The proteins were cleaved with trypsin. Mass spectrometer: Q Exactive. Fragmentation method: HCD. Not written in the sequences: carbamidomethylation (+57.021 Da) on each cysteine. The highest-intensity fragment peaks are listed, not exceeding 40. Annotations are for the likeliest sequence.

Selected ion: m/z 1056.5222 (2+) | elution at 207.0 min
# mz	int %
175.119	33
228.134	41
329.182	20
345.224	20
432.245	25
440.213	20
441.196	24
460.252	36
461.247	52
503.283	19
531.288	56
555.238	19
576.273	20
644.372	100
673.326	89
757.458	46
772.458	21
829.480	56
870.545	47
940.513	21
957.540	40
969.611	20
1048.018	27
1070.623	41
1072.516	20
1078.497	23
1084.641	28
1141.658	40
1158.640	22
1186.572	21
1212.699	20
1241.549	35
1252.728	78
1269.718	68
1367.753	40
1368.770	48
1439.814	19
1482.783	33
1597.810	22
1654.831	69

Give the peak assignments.
y1 175.119, b2 228.134, b3 329.182, y3 345.224, b4-H2O 440.213, b4-NH3 441.196, y4 460.252, y5 531.288, y6 644.372, y7 757.458, y8 870.545, y9 969.611, prec-NH3²⁺ 1048.018, y10 1084.641, y12 1252.728, y13 1367.753, y14 1482.783, y15 1597.810, y16 1654.831

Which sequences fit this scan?
  LNTEGDDS(+27.99)PADVLILADVAR [high]